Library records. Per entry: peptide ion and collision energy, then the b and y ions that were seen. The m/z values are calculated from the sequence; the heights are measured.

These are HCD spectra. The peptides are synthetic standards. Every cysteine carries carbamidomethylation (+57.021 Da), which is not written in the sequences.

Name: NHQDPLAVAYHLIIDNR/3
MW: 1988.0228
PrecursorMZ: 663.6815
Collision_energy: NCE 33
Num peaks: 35
175.119 36 y1
252.109 71 b2
289.162 100 y2
380.168 15 b3
388.688 9 b7 2+
404.189 8 y3
438.222 9 b8 2+
440.754 26 y7 2+
473.741 4 b9 2+
495.195 20 b4
517.273 25 y4
522.285 8 y8 2+
557.804 4 y9 2+
607.338 4 y10 2+
623.802 11 b11 2+
630.357 60 y5
642.857 7 y11 2+
680.344 5 b12 2+
699.399 3 y12 2+
705.331 5 b6
743.441 73 y6
747.925 29 y13 2+
776.369 21 b7
805.438 8 y14 2+
850.941 4 b15 2+
869.468 5 y15 2+
875.437 11 b8
880.500 53 y7
946.474 18 b9
1043.563 38 y8
1109.537 22 b10
1114.600 54 y9
1213.669 23 y10
1284.706 12 y11
1494.843 5 y13

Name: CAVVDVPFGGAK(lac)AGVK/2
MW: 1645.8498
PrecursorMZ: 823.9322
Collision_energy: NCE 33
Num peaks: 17
147.113 4 y1
246.181 1 y2
303.203 3 y3
374.240 7 y4
502.282 3 y10 2+
545.239 1 b5
574.356 8 y5
645.393 3 y6
702.414 4 y7
708.398 1 y14 2+
759.436 12 y8
906.504 6 y9
1003.557 100 y10
1102.625 12 y11
1217.652 19 y12
1316.721 16 y13
1415.789 3 y14

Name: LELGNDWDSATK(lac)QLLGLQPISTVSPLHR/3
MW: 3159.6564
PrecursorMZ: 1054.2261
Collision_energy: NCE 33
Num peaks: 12
175.119 33 y1
243.134 19 b2
522.315 20 y4
553.819 6 y10 2+
609.347 25 y5
708.415 6 y6
809.463 12 y7
896.495 30 y8
1009.579 7 y9
1106.632 100 y10
1234.690 16 y11
1404.796 20 y13

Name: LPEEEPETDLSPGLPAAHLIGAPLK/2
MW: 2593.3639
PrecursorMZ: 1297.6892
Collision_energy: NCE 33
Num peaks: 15
147.113 31 y1
211.144 31 b2
357.250 59 y3
469.229 20 b4
485.308 27 y5
598.272 71 b5
598.392 37 y6
848.535 22 y8
999.057 36 y20 2+
1040.442 29 b9
1087.662 81 y11
1354.821 100 y14
1441.853 53 y15
1554.937 23 y16
1997.107 30 y20

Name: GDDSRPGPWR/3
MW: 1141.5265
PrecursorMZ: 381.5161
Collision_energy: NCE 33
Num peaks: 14
173.056 13 b2
175.119 41 y1
229.629 4 y3 2+
258.140 3 y4 2+
306.666 12 y5 2+
361.198 12 y2
384.717 7 y6 2+
428.233 100 y7 2+
458.251 13 y3
485.746 39 y8 2+
515.273 20 y4
543.260 3 y9 2+
612.325 67 y5
685.290 2 b7